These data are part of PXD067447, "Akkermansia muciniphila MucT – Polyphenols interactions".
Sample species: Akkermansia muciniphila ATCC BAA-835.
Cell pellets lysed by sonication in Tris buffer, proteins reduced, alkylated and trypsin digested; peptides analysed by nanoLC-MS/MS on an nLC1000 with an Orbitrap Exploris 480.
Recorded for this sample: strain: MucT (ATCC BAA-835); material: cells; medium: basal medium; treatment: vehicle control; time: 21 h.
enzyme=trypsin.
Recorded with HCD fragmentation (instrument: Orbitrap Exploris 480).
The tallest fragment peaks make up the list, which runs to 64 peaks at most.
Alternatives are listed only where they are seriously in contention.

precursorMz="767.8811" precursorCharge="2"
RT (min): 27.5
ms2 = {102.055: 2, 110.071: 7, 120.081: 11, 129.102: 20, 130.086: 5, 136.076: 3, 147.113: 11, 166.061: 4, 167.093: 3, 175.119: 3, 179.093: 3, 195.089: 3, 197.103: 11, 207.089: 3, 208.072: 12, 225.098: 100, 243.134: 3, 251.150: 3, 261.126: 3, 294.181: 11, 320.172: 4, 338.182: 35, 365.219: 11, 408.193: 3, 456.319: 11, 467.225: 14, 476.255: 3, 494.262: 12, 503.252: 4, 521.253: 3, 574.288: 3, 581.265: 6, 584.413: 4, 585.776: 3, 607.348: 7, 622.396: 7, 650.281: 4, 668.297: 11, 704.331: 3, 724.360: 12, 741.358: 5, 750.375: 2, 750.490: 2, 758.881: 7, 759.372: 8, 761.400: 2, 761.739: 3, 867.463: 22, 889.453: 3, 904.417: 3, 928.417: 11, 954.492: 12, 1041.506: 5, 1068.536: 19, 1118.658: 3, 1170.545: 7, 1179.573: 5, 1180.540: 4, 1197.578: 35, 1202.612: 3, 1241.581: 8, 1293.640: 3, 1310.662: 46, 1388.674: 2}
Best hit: SHLENSPYLEAFK - 0.99
Explained intensity: 84%
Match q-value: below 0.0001
Protein: Chaperone protein HtpG (htpG, B2UP42)
Position in protein: 425-437
Residues whose order the peaks leave open: P7-Y8
Ion assignments: {"102.055": "immonium E", "110.071": "immonium H", "120.081": "immonium F", "129.102": "y1-H2O", "130.086": "y1-NH3", "136.076": "immonium Y", "147.113": "y1", "197.103": "a2", "207.089": "b2-H2O", "225.098": "b2", "243.134": "LE internal", "251.150": "HL internal", "294.181": "y2", "320.172": "b3-H2O", "338.182": "b3", "365.219": "y3", "467.225": "b4", "476.255": "y4-H2O", "494.262": "y4", "503.252": "PYLE internal", "521.253": "b9++", "574.288": "PYLEA internal", "581.265": "b5", "585.776": "b10++", "607.348": "y5", "668.297": "b6", "724.360": "y12++", "758.881": "p-H2O++", "759.372": "p-NH3++", "867.463": "y7", "928.417": "b8", "954.492": "y8", "1041.506": "b9", "1068.536": "y9", "1170.545": "b10", "1179.573": "y10-H2O", "1197.578": "y10", "1241.581": "b11", "1293.640": "y11-NH3", "1310.662": "y11"}